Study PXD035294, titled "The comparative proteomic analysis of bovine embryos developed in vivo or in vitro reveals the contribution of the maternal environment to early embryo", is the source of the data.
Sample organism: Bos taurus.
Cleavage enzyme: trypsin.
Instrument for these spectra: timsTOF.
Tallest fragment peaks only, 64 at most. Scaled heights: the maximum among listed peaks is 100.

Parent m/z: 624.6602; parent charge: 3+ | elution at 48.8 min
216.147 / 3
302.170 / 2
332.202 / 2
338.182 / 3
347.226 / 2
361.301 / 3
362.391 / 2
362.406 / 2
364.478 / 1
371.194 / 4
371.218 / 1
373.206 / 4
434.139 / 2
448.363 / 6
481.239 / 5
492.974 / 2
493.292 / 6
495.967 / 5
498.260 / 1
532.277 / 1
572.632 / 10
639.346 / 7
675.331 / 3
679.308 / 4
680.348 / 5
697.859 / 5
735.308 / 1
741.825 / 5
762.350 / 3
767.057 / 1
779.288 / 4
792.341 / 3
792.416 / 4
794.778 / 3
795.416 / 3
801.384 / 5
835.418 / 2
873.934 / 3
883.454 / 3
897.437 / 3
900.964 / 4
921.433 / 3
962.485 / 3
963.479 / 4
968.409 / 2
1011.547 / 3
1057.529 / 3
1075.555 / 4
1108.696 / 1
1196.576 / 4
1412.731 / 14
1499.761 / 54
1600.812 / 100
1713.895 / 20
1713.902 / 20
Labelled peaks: 302.17 (SIT internal); 338.18 (SLH internal); 347.23 (y3); 373.21 (b4); 697.86 (y12-H2O^2); 900.96 (y16^2); 1075.56 (y9); 1412.73 (y12); 1499.76 (y13); 1600.81 (y14); 1713.90 (y15)
Sequence: ASITSSLHIQETEQSLK
Confidence: 99%
Chemical formula: C79H134N22O30 | Monoisotopic mass: 1870.9636 Da | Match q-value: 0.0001 | Protein match: Supervillin (SVIL, O46385)